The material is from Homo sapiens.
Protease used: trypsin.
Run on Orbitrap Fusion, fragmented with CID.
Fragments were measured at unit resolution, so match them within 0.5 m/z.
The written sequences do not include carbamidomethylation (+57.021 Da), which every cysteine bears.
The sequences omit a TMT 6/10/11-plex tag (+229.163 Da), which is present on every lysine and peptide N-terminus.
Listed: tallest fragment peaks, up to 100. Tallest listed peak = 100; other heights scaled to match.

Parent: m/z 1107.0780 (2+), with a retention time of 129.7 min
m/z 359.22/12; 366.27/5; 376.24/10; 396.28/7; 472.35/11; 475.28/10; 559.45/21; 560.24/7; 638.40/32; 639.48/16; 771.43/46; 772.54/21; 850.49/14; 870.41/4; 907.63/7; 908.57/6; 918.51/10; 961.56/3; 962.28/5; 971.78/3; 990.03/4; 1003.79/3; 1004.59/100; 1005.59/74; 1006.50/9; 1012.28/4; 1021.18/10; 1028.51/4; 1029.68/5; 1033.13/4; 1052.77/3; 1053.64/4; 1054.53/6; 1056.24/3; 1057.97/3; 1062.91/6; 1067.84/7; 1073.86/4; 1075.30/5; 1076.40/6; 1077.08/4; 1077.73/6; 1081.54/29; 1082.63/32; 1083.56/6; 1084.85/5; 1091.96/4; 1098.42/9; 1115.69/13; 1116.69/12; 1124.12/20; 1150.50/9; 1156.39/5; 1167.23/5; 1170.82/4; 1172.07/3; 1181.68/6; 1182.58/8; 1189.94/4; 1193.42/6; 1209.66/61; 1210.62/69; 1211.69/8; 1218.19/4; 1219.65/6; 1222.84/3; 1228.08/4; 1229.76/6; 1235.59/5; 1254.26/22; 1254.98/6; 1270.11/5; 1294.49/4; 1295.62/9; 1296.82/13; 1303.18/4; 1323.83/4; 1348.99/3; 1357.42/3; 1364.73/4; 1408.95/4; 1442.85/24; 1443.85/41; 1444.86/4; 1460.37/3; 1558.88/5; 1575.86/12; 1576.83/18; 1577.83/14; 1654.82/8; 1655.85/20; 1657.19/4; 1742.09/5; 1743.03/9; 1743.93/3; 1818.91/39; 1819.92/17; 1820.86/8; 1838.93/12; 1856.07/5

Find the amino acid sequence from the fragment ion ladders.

In neutral form, the 2+ precursor at m/z 1107.0780 has a mass of 2212.141 Da.

y ladder, starting at 19.018 for water plus a proton, read from the C-terminus:
y1 376.24: +357.22 = K(+229.16)
y2 475.28: +99.04 = V
y3 638.40: +163.12 = Y
y5 850.49: +212.09 = a gap that fits D + P, or L/I + V (order open)
y6 907.63: +57.14 = G
y7 1004.59: +96.96 = P
y9 1295.62: +291.03 = a gap that fits C(+57.02) + M, or Q + Y (order open)
y10 1442.85: +147.23 = F
y12 1654.82: +211.97 = a gap that fits D + P, or L/I + V (order open)
Difference between MH+ and the last y ion: 558.33 = residues left unassigned

The b series is read from the N-terminus and starts from a proton (1.007):
b1 359.22: +358.21 = E with the terminal +229.16
b2 472.35: +113.13 = L/I
b3 559.45: +87.10 = S
b5 771.43: +211.98 = a gap that fits D + P, or L/I + V (order open)
b6 918.51: +147.08 = F
b7 1081.54: +163.03 = Y
b8 1209.66: +128.12 = Q
b? 1575.86: +366.20 = residues left unassigned
End of the b ladder to MH+ - H2O: 619.28 = residues left unassigned

Together the steps give ELS[211.98 Da]FYQPG[212.09 Da]YVK, with each open stretch written as its mass. I and L are not distinguished.

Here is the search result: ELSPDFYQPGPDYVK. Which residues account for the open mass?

PD accounts for the 211.98 gap (calc. 212.080).
PD accounts for the 212.09 gap (calc. 212.080).
Total: 2212.146 Da calculated, 2212.141 Da from the precursor.

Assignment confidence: 0.99
Matched peaks: 1004.59 [y7]; 1005.59 [y7+i]; 1209.66 [b8]; 771.43 [b5]; 638.40 [y3]; 1081.54 [b7]; 1442.85 [y10]; 559.45 [b3]; 772.54 [b5+i]; 639.48 [y3+i]; 850.49 [y5]; 1115.69 [y8-17]; 1575.86 [b12]; 359.22 [b1]; 472.35 [b2]; 918.51 [b6]; 475.28 [y2]; 376.24 [y1]; 1295.62 [y9]; 1098.42 [precursor-18^2]; 1654.82 [y12]; 907.63 [y6]; 1181.68 [a8]; 1558.88 [b12-17]; 1053.64 [a7]